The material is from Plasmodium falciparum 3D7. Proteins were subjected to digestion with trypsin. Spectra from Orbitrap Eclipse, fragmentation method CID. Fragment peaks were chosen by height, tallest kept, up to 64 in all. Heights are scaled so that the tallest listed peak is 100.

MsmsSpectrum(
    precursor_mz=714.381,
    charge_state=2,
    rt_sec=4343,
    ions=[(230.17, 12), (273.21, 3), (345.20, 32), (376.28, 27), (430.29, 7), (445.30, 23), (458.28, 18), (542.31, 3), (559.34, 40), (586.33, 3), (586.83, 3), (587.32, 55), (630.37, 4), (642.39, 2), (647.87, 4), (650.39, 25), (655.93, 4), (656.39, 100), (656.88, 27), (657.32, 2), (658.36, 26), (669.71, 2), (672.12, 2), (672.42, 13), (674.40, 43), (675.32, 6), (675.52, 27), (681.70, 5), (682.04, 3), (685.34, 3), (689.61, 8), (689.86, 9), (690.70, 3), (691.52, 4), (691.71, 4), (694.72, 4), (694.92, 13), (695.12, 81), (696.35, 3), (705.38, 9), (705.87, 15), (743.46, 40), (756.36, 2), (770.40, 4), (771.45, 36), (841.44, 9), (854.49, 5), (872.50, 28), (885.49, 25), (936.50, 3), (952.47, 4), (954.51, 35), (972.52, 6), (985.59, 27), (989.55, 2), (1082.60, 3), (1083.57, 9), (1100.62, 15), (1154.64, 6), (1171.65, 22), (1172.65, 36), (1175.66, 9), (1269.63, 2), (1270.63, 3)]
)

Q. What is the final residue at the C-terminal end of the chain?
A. Residue: lysine (K).

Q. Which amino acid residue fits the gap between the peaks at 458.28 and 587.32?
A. The residue mass of glutamate (E) is 129.04, which matches the gap of 129.04.

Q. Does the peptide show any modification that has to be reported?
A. Yes, specifically a TMT 6/10/11-plex tag on the N-terminus, phosphorylation on S7 and a TMT 6/10/11-plex tag on K8.

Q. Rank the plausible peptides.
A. (+229.16)-DIEALNS(+79.97)K(+229.16)
Probability correct: 0.99

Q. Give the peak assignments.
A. b3 587.32; y5-H3PO4 743.46; b5 771.45; b7-H3PO4 954.51; b1 345.20; y6-H3PO4 872.50; y7-H3PO4 985.59; y1 376.28; b4 658.36; b6 885.49; y2-H3PO4 445.30; b2 458.28; p-NH3^2 705.87; y4-H3PO4 672.42; intact tag 230.17; p-H2O^2 705.38; y5 841.44; y7 1083.57; a2 430.29; y6-H2O 952.47; y4 770.40; a4 630.37; y3 657.32

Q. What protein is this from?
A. Amino acid transporter, putative (PF3D7_1231400, Q8I5A6), residues 1201 to 1208.

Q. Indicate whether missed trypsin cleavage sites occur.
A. No missed sites.

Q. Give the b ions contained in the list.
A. b1, b2, b3, b4, b5 and b6.

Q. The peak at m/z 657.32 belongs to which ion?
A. m/z: 657.32 | Ion: y3 | Description: the last 3 residues (NSK), charge 1+